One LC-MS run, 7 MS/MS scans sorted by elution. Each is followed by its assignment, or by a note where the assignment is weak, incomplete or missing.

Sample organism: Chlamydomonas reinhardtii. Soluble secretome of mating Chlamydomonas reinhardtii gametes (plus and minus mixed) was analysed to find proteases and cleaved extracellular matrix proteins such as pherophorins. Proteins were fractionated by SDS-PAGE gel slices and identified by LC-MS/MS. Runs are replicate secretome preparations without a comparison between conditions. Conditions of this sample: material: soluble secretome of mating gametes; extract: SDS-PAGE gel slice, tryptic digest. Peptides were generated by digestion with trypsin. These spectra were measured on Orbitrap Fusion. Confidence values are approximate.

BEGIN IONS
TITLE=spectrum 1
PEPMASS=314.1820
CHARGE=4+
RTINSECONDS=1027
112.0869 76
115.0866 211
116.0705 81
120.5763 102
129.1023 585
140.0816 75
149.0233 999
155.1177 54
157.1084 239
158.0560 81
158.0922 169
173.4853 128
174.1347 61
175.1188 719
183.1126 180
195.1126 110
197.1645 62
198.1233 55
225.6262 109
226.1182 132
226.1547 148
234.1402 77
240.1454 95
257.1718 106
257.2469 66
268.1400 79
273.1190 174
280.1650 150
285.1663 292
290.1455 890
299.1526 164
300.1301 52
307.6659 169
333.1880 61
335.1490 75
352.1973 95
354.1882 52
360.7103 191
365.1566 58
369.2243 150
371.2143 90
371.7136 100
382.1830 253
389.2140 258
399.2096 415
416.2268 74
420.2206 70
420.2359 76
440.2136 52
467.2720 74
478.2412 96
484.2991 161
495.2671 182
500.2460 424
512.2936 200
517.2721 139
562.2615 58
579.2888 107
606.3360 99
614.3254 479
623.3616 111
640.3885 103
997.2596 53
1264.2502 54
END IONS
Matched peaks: 175.1188 (y1 +R), 290.1455 (y2 +D), 389.2140 (y3 +V), 195.1126 (y3^2), 517.2721 (y4 +Q), 614.3254 (y5 +P), 307.6659 (y5^2), 371.7136 (y6^2 +K), 285.1663 (b2 +RQ), 399.2096 (b3 +N), 512.2936 (b4 +I), 640.3885 (b5 +K), 369.2243 (b6^2 +P), 157.1084 (y1-H2O), 158.0922 (y1-NH3), 273.1190 (y2-NH3), 500.2460 (y4-NH3), 299.1526 (y5-NH3^2), 268.1400 (b2-NH3), 382.1830 (b3-NH3), 495.2671 (b4-NH3), 623.3616 (b5-NH3), 360.7103 (b6-NH3^2), 257.1718 (a2), 371.2143 (a3), 484.2991 (a4), 198.1233 (PQ-CO internal), 226.1182 (PQ internal), 226.1547 (KP internal), 440.2136 (PQVD internal), 112.0869 (immonium R-NH3)
Call: RQNIKPQVDR
Probability correct: 0.99
Modified residues: none
Monoisotopic mass: 1252.7000 Da
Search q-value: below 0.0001
Residues the ladder does not order: R1-Q2

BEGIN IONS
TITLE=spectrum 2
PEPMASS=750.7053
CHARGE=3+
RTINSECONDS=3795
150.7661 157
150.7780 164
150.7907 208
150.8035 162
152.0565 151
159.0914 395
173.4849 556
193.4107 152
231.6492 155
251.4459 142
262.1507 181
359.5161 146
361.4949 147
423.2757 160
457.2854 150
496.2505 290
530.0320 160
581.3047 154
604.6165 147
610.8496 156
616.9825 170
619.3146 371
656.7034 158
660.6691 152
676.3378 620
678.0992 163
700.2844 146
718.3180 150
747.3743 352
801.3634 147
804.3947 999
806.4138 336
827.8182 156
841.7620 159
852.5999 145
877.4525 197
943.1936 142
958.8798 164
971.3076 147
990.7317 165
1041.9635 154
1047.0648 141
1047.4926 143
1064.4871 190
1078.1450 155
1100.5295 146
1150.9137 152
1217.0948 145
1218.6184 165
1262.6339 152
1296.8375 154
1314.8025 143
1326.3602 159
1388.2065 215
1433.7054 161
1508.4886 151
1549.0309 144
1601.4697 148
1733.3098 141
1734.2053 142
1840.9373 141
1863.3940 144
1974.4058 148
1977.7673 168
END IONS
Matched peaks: 262.1507 (y2 +SR), 619.3146 (y7), 676.3378 (y8 +G), 747.3743 (y9 +A), 804.3947 (y10 +G), 1047.4926 (y12 +GW), 496.2505 (b7), 806.4138 (b11), 877.4525 (b12 +A), 159.0914 (immonium W)
Call: AGAPAGAPAAAAPAASGWGAGGASAASR
Probability correct: 0.90
Modified residues: none
Monoisotopic mass: 2249.0937 Da
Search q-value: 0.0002
Residues the ladder does not order: A1-A7, P8-A11, P13-S16, G17-W18, G22-A26, S27-R28

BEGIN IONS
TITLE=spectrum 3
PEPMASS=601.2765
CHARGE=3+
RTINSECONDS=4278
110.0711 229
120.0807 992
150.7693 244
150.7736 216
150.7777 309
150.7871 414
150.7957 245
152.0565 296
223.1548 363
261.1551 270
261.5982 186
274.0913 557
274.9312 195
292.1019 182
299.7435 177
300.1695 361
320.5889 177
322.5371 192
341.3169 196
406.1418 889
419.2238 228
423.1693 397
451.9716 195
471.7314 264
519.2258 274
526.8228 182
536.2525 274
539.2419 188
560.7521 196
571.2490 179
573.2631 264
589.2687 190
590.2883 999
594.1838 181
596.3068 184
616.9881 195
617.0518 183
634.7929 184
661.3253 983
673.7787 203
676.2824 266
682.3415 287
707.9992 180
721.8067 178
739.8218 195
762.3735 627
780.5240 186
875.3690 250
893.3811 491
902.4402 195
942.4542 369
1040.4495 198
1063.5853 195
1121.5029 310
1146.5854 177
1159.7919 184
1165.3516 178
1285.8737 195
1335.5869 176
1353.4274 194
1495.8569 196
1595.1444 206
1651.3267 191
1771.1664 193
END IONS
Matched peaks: 261.1551 (y3 +GGK), 419.2238 (y5 +GT), 590.2883 (y7 +GN), 661.3253 (y8 +A), 762.3735 (y9 +T), 423.1693 (b3 +QFM[Oxidation]), 536.2525 (b4 +I), 893.3811 (b8), 1040.4495 (b9 +F), 573.2631 (y7-NH3), 560.7521 (y13-H2O^2), 406.1418 (b3-NH3), 519.2258 (b4-NH3), 875.3690 (b8-H2O), 120.0807 (immonium F)
Call: QFM[Oxidation]IQGGDFTAGNGTGGK
Probability correct: 0.90
Modified residues: oxidation on M3
Monoisotopic mass: 1800.8101 Da
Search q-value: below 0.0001
Residues the ladder does not order: Q1-M3, Q5-D8, G12-N13, G14-T15, G16-K18

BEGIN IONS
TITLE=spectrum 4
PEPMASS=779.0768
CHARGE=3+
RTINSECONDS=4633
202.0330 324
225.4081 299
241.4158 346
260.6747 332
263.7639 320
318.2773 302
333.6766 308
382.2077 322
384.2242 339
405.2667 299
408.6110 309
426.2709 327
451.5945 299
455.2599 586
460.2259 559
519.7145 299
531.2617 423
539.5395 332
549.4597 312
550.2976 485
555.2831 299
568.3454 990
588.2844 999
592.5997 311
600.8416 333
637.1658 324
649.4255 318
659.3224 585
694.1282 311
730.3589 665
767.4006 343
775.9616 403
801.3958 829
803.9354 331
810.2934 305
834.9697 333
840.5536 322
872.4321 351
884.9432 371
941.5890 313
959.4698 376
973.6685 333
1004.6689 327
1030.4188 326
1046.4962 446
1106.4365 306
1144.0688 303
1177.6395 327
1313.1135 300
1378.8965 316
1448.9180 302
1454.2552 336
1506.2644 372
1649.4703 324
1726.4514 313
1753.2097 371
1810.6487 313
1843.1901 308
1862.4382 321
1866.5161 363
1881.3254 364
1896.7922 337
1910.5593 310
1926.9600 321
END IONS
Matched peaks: 460.2259 (y5), 531.2617 (y6 +A), 588.2844 (y7 +G), 659.3224 (y8 +A), 730.3589 (y9 +A), 801.3958 (y10 +A), 872.4321 (y11 +A), 959.4698 (y12 +S), 1046.4962 (y13 +S), 426.2709 (b5), 568.3454 (b7 +AA), 382.2077 (PAAAA internal)
Call: AAIGLAAPAPAAAATASSAAAAGAGGGNR
Probability correct: 0.90
Modified residues: none
Monoisotopic mass: 2334.2040 Da
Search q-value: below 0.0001
Residues the ladder does not order: A1-L5, P8-A16, G25-R29

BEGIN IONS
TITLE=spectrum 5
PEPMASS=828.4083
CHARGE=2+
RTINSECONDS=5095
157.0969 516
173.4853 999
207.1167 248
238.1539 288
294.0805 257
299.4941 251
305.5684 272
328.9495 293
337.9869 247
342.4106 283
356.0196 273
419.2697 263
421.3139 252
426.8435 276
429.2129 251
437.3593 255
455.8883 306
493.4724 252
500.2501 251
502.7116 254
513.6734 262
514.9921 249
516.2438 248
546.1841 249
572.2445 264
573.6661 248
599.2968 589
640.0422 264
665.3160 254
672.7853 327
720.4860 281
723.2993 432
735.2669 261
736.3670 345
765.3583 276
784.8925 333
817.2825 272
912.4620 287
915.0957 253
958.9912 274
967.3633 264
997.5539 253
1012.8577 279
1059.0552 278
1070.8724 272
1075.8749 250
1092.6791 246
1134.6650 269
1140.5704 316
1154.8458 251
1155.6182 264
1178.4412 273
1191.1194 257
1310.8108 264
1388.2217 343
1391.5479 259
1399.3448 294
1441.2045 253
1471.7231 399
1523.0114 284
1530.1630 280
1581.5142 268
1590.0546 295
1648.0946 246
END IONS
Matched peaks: 599.2968 (y5), 912.4620 (y8 +ALE), 1140.5704 (y10 +LD), 1471.7231 (y13 +PYA), 736.3670 (y13^2), 784.8925 (y14^2 +P), 516.2438 (b5), 157.0969 (a2)
Call: SPPYALDALEPHMSK
Probability correct: 0.90
Modified residues: none
Monoisotopic mass: 1654.8025 Da
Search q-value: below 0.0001
Residues the ladder does not order: P3-A5, L6-D7, A8-E10, P11-K15

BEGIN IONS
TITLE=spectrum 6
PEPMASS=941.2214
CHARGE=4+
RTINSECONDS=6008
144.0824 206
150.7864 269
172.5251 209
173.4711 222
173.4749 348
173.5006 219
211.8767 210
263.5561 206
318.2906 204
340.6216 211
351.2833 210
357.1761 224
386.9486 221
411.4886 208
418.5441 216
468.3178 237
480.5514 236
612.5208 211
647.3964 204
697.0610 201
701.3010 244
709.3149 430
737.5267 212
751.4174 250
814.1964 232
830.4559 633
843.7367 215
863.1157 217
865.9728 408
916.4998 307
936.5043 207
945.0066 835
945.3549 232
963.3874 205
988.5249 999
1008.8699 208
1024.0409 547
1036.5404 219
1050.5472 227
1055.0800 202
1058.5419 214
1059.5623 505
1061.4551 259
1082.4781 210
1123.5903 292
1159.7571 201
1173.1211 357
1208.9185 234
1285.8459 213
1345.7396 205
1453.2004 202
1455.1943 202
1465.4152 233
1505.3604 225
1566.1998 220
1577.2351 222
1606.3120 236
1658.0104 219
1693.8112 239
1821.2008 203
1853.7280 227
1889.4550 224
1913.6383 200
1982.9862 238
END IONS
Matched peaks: 751.4174 (y16^2), 830.4559 (y18^2 +GT), 865.9728 (y19^2 +A), 916.4998 (y20^2 +T), 945.0066 (y21^2 +G), 988.5249 (y22^2 +S), 1024.0409 (y23^2 +A), 1059.5623 (y24^2 +A), 1123.5903 (y25^2 +Q), 1173.1211 (y26^2 +V), 1061.4551 (b10), 1050.5472 (y24-H2O^2), 945.3549 (b9-NH3), 357.1761 (DAAV internal)
Call: FENEGQDAAVADAVVQAASGTAGTGTGTGTGGRPTVVTIK
Probability correct: 0.90
Modified residues: none
Monoisotopic mass: 3760.8504 Da
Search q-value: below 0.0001
Residues the ladder does not order: F1-V10, A11-V14, G23-T24, G25-K40

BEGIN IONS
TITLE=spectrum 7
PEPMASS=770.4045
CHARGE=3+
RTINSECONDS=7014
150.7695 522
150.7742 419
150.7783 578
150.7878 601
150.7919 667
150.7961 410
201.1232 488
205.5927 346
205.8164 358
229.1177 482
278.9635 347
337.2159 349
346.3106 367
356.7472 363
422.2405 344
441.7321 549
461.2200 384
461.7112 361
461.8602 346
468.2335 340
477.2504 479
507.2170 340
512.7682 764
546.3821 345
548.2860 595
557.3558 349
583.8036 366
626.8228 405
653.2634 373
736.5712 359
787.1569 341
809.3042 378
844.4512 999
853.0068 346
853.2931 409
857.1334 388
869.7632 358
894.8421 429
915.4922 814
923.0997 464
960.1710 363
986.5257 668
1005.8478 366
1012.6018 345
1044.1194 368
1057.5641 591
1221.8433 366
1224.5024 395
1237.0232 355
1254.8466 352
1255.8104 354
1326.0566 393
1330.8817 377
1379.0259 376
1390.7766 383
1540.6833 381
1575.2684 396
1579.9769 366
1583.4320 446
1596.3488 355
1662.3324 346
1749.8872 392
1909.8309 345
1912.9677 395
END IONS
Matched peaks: 844.4512 (y9), 915.4922 (y10 +A), 986.5257 (y11 +A), 1057.5641 (y12 +A), 229.1177 (b2 +VE), 201.1232 (a2)
Call: VEPILEESAAAAAAAADQAAAVAAK
Probability correct: 0.60